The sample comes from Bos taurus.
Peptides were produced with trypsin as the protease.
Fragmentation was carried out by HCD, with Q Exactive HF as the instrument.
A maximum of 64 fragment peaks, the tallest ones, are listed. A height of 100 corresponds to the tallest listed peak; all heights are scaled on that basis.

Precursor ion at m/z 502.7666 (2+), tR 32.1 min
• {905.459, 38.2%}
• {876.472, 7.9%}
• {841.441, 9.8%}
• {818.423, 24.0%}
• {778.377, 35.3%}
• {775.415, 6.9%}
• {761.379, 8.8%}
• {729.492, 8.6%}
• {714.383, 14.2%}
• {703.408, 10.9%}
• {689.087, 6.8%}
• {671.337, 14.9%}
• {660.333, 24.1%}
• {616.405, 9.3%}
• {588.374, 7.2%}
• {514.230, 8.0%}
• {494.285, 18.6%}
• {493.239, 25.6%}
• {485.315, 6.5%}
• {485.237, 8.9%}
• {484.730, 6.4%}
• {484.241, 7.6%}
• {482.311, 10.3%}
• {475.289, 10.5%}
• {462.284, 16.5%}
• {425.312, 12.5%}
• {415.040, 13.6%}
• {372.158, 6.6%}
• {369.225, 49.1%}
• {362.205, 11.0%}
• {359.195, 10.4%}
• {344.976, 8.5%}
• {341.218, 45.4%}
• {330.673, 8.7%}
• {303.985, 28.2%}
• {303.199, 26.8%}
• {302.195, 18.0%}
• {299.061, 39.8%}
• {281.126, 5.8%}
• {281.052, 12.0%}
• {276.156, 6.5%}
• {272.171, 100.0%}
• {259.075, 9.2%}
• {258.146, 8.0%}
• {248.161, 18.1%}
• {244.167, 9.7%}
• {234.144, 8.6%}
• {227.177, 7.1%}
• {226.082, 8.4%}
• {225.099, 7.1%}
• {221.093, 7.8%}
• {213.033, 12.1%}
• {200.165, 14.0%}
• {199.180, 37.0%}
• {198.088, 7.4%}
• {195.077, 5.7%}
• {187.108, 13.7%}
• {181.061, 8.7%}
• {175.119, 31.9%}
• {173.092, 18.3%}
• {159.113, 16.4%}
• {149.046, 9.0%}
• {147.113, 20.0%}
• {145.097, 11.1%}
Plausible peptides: {"VSAALEEASK": 0.90}
PTMs: none
Elemental formula: C42H73N11O17
Calculated mass: 1003.5186 Da
Precursor error: +0.1 ppm
Intensity explained: 12%
Cleavages seen: 5 of 9
Source protein: EP300 interacting inhibitor of differentiation 1 (LOC100299757, G3MX05)
Residues: 125-134
Taxon: Bos taurus
Neutral mass: 1003.519 Da
Labelled peaks:
| m/z | ion |
|---|---|
| 147.11 | y1 |
| 234.14 | y2 |
| 818.42 | y8 |
| 905.46 | y9 |
| 187.11 | b2 |
| 258.15 | b3 |
| 159.11 | a2 |